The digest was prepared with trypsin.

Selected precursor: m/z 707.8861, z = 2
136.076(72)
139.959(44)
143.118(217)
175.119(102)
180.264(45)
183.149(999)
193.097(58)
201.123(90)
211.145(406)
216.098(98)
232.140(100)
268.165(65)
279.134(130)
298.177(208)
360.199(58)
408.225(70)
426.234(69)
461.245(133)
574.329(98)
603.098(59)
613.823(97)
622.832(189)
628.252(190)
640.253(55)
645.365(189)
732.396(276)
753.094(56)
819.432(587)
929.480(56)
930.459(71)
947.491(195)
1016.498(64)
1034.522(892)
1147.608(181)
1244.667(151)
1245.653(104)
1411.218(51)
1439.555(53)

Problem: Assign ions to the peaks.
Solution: 175.119 y1 +R, 232.140 y2 +G, 360.199 y3 +Q, 461.245 y4 +T, 574.329 y5 +L, 645.365 y6 +A, 732.396 y7 +S, 819.432 y8 +S, 947.491 y9 +Q, 1034.522 y10 +S, 1147.608 y11 +L, 1244.667 y12 +P, 622.832 y12(2+), 268.165 b3 +AVP, 929.480 y9-H2O, 930.459 y9-NH3, 613.823 y12-H2O(2+), 143.118 a2, 183.149 int(PL-CO), 201.123 int(LS), 211.145 int(PL), 216.098 int(SQ), 298.177 int(PLS), 426.234 int(PLSQ)

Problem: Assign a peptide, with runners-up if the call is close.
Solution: AVPLSQSSALTQGR
Estimated confidence: almost certain, 99%
Also possible: none close

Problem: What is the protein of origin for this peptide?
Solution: Amino acid adenylation domain-containing protein (PTSG_07900, F2UGN2, Salpingoeca rosetta), residues 782 to 795.

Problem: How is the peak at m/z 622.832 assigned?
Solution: The peak at m/z 622.832 is assigned to y12(2+), which represents the last 12 residues (PLSQSSALTQGR), charge 2+.